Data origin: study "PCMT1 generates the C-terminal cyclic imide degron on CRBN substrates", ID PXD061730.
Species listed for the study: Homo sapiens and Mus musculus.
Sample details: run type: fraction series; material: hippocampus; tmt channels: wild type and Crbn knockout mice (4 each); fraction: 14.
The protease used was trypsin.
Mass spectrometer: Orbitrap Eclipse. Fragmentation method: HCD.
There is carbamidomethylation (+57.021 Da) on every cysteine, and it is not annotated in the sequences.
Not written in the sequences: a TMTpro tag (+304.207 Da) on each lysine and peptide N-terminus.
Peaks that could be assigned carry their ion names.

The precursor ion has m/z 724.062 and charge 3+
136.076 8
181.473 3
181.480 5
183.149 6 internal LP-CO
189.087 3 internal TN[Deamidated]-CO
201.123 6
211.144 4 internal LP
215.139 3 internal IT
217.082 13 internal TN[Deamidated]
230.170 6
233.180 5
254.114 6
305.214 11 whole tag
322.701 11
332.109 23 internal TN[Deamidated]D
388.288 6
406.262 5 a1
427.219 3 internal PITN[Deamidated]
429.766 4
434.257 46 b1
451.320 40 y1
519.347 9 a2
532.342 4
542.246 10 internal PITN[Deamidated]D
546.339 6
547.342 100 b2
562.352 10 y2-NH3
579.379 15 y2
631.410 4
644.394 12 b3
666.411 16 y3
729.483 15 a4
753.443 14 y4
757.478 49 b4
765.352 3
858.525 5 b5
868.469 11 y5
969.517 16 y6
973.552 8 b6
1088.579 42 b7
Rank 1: ELPITN[Deamidated]DITDSSQK (very high, 99%)
Modified residues: deamidation on N6 | Calculated monoisotopic mass: 2169.1662 Da | Matched intensity: 86% | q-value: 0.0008 | From protein: Ankyrin-2 (Ank2, Q8C8R3) | Protein positions: 2241-2254 | Organism: Mus musculus | Neutral mass: 2169.164 Da